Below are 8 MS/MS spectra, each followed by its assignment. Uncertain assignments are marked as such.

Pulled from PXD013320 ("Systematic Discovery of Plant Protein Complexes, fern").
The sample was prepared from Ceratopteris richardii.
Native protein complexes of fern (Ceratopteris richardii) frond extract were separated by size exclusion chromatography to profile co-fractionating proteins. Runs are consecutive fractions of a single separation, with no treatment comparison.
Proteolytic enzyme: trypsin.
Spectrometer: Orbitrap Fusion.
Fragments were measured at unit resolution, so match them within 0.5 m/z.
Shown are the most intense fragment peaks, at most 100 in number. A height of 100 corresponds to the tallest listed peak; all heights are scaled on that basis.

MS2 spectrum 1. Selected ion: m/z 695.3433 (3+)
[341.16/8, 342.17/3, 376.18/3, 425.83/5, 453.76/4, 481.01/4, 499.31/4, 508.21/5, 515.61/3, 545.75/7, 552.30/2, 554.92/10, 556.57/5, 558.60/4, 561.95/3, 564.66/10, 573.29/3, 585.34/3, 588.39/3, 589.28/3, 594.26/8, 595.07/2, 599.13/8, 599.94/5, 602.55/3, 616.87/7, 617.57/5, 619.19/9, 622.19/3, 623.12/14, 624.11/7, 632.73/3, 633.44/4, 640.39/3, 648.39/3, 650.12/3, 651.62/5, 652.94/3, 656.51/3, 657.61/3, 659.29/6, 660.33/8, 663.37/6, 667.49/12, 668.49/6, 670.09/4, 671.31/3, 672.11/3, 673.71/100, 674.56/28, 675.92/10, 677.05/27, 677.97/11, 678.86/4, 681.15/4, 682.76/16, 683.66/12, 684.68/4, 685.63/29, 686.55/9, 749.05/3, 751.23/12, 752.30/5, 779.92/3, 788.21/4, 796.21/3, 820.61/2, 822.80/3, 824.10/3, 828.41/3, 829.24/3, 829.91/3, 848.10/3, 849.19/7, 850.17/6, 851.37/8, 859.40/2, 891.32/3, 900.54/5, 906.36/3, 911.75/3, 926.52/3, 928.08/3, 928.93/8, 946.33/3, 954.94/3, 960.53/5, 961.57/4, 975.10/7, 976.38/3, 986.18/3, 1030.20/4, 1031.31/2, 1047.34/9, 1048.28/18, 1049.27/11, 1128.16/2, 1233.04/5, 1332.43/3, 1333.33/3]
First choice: LTGRPSM[Oxidation]TDEEVKDFVSR as its M+1 isotope [very likely]
Modifications: oxidation on M7 | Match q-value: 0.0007 | Measured neutral mass: 2083.008 Da (M+1 peak)
Annotated peaks: 623.12 is y5; 751.23 is y6; 554.92 is y9²⁺; 594.26 is b6-H2O; 624.11 is y5 iso1; 752.30 is y6 iso1; 595.07 is b6-H2O iso1

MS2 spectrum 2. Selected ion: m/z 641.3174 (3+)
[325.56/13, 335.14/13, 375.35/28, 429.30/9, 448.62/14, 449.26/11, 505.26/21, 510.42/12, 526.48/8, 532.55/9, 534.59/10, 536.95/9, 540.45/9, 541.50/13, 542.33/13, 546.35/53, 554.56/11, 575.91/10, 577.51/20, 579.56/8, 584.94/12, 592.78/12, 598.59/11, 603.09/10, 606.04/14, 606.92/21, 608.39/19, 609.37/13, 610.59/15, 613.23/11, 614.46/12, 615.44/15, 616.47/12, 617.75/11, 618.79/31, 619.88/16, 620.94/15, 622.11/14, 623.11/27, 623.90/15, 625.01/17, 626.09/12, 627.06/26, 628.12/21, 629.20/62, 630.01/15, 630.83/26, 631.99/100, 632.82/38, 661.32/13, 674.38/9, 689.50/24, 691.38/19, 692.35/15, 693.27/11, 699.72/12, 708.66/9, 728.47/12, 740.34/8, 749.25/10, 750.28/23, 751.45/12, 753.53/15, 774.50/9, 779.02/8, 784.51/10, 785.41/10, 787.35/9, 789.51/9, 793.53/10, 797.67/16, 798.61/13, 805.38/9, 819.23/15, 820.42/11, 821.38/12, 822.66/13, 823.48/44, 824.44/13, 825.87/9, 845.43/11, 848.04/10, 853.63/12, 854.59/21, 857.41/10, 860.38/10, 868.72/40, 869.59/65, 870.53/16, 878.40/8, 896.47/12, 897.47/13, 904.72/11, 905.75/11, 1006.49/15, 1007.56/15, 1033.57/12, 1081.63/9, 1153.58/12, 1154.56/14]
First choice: QFPSHAVFGEEWGLTSK as its M+2 isotope [near certain]
Modifications: none | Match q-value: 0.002 | Measured neutral mass: 1920.930 Da (M+2 peak)
Annotated peaks: 627.06 is y11²⁺; 505.26 is y5; 577.51 is y10²⁺; 691.38 is y6; 615.44 is b11²⁺; 1006.49 is y9; 335.14 is y3; 1153.58 is y10; 896.47 is y16²⁺ or b8-H2O; 793.53 is b14²⁺; 774.50 is y14²⁺

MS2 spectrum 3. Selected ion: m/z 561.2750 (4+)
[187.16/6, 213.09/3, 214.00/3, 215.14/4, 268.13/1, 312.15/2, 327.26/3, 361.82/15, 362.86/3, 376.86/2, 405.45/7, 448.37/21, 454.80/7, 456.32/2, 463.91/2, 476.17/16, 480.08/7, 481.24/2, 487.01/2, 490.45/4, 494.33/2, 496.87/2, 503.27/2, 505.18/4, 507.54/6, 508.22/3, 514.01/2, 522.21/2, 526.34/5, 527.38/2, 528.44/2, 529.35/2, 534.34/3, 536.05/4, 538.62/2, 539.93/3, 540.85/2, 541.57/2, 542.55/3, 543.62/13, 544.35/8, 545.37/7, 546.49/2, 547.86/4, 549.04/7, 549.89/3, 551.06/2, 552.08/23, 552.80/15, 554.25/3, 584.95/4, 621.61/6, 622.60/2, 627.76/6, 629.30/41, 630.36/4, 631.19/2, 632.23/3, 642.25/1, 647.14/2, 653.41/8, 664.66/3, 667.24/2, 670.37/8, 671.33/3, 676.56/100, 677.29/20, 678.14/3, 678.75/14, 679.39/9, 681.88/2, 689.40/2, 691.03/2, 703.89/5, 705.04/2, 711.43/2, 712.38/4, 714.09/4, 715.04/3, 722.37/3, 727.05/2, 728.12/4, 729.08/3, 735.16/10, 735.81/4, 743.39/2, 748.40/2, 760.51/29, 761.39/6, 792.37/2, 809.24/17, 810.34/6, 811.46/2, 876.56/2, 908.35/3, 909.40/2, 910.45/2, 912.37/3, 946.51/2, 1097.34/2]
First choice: TLFQSHFTHGTM[Oxidation]DPVELHK as its M+1 isotope [near certain]
Modifications: oxidation on M12 | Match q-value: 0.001 | Measured neutral mass: 2241.071 Da (M+1 peak)
Annotated peaks: 676.56 is y17³⁺; 629.30 is b11²⁺; 760.51 is b13²⁺; 809.24 is b14²⁺; 543.62 is y9²⁺; 187.16 is a2; 526.34 is y4; 215.14 is b2; 722.37 is y6; 876.56 is y15²⁺

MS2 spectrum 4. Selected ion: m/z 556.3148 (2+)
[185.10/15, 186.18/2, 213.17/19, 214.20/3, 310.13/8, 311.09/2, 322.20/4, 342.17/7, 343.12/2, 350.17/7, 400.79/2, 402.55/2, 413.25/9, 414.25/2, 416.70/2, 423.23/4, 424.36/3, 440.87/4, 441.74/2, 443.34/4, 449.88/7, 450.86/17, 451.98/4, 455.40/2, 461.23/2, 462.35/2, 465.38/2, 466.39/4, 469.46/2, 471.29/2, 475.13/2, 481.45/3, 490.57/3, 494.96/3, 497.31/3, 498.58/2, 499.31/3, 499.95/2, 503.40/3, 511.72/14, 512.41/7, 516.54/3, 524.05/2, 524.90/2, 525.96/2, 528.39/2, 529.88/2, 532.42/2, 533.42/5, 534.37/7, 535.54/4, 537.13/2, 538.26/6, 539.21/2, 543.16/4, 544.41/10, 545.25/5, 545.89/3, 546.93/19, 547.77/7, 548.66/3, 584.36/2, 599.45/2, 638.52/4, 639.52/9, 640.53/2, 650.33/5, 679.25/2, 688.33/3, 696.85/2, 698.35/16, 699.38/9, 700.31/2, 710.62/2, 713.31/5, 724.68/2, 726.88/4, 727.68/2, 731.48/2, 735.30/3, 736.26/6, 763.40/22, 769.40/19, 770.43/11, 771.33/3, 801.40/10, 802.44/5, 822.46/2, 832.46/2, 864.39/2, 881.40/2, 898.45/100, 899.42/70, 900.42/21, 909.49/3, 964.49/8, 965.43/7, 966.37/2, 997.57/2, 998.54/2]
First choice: LVEAFQLYK as its M+1 isotope [near certain]
Modifications: none | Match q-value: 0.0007 | Measured neutral mass: 1110.615 Da (M+1 peak)
Annotated peaks: 898.45 is y7; 899.42 is y7 iso1; 213.17 is b2; 546.93 is prec-H2O²⁺; 769.40 is y6; 698.35 is y5; 185.10 is a2; 770.43 is y6 iso1; 801.40 is b7; 413.25 is b4; 964.49 is b8; 310.13 is y2; 342.17 is b3; 965.43 is b8 iso1; 802.44 is b7 iso1; 423.23 is y3; 688.33 is b6; 997.57 is y8; 881.40 is y7-NH3; 414.25 is b4 iso1

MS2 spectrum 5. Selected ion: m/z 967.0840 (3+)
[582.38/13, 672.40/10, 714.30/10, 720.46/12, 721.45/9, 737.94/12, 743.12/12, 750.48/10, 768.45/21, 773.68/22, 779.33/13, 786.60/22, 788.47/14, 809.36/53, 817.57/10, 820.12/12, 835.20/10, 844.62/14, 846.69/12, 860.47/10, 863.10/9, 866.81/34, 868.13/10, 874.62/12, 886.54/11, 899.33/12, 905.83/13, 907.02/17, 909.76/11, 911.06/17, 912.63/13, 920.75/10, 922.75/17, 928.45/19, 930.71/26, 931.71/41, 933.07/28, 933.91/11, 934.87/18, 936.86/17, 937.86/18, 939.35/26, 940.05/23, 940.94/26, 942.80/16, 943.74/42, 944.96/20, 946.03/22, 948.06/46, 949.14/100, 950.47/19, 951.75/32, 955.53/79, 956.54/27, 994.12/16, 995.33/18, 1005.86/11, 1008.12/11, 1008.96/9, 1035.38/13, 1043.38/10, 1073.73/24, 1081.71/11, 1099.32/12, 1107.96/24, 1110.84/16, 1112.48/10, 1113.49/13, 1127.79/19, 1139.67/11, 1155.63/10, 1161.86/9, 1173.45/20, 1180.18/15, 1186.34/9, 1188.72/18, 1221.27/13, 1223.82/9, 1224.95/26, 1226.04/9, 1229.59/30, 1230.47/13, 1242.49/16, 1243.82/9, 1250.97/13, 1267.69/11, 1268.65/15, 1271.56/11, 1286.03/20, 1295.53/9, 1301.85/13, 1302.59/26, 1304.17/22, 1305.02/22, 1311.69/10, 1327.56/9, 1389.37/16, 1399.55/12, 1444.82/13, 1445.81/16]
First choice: QYAFNLFSHNSSLM[Oxidation]ENGYNEEEMK as its M+1 isotope [toss-up]
Measured neutral mass: 2898.230 Da (M+1 peak)
Annotated peaks: 955.53 is y16-H2O²⁺; 1304.17 is y22²⁺; 950.47 is b16²⁺; 1242.49 is y10; 1268.65 is y21²⁺; 1113.49 is y9; 779.33 is y6; 1008.12 is y17²⁺; 1081.71 is y18²⁺

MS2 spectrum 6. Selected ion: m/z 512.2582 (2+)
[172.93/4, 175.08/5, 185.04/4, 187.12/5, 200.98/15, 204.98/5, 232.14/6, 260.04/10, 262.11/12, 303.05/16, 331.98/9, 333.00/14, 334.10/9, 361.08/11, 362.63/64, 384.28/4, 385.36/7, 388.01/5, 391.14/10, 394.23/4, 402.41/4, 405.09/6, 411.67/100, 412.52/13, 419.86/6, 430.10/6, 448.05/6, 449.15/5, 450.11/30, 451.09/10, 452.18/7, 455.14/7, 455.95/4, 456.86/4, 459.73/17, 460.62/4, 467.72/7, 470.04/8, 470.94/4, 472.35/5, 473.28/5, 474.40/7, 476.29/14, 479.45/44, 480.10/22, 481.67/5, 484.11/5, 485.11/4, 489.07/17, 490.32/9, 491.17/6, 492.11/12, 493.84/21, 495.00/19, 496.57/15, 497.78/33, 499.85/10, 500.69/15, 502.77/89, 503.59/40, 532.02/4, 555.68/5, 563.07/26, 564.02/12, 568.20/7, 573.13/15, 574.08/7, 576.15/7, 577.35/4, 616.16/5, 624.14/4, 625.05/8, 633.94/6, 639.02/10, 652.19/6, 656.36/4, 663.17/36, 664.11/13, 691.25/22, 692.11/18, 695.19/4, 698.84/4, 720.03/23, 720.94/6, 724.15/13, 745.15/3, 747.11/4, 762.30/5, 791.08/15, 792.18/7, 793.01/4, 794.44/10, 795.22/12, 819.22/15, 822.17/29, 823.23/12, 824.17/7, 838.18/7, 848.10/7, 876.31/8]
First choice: FGGVSSVQDK [very likely]
Modifications: none | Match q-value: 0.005 | Measured neutral mass: 1022.502 Da
Annotated peaks: 502.77 is prec-H2O²⁺; 663.17 is y6; 489.07 is y4; 819.22 is y8; 333.00 is a4; 664.11 is y6 iso1; 262.11 is y2 or b3; 361.08 is b4; 331.98 is y6²⁺; 876.31 is y9; 576.15 is y5; 430.10 is b5-H2O; 448.05 is b5; 204.98 is b2; 616.16 is b7-H2O

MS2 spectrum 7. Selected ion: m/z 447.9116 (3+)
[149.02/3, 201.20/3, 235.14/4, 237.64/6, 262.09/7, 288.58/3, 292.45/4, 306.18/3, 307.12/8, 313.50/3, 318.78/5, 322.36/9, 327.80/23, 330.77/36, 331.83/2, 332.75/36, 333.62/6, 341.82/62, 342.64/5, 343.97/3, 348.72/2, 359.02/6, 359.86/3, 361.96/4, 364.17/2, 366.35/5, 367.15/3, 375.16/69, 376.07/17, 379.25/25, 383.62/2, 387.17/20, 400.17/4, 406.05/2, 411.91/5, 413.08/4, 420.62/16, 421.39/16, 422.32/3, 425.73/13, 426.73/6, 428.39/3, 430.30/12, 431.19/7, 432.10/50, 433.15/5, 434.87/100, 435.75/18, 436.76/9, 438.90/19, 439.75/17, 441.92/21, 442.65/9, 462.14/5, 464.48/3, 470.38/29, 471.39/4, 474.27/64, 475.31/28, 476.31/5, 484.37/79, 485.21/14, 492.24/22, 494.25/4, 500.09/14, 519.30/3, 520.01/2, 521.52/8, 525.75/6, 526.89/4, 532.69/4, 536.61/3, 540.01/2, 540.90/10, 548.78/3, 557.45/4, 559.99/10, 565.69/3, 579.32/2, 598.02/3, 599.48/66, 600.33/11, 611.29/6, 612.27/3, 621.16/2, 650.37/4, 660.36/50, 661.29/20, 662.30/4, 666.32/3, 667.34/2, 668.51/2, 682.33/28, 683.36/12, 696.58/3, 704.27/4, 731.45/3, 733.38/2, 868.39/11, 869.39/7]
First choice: EVLPVSGGMPSRL [toss-up]
Measured neutral mass: 1340.713 Da
Annotated peaks: 484.37 is b10²⁺; 375.16 is y3; 341.82 is b7²⁺; 660.36 is y6; 330.77 is y6²⁺; 332.75 is b7-H2O²⁺; 682.33 is b7; 441.92 is prec-H2O³⁺; 661.29 is y6 iso1; 376.07 is y3 iso1; 683.36 is b7 iso1

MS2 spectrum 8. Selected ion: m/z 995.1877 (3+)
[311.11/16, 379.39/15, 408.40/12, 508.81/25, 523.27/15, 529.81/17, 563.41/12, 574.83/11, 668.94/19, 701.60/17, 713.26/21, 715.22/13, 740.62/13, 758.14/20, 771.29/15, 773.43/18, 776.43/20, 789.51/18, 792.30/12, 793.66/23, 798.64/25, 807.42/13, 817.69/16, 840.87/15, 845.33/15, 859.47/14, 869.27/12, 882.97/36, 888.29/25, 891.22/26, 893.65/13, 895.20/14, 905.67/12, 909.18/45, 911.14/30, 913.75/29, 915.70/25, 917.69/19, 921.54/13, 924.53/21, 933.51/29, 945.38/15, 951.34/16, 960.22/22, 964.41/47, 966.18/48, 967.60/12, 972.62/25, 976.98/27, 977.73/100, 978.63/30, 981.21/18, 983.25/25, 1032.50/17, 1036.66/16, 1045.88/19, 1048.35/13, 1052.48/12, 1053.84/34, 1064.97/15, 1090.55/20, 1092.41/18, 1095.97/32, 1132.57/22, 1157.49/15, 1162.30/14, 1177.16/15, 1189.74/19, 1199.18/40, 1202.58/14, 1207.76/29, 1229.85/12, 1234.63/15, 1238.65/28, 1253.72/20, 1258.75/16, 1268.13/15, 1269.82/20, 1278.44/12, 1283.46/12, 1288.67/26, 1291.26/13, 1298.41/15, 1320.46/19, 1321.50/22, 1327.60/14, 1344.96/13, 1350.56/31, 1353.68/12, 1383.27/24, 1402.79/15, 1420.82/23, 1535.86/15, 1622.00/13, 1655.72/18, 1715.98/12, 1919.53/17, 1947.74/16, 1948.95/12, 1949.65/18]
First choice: SLSDLAGGSATANEASIFAALAATNAVTFLK as its M+1 isotope [likely] or SLSDLAGGSATAN[Deamidated]EASIFAALAATNAVTFLK [long shot]
Measured neutral mass: 2982.541 Da (M+1 peak)
Annotated peaks (top candidate): 964.41 is y9; 909.18 is b20-H2O²⁺; 1053.84 is y21-H2O²⁺; 1095.97 is b24²⁺; 976.98 is y19²⁺; 1288.67 is b28²⁺; 1420.82 is y14-NH3; 776.43 is y15²⁺; 1045.88 is b23²⁺; 773.43 is b17²⁺; 1036.66 is b23-H2O²⁺; 1234.63 is y26²⁺; 859.47 is b10; 893.65 is y8; 792.30 is y7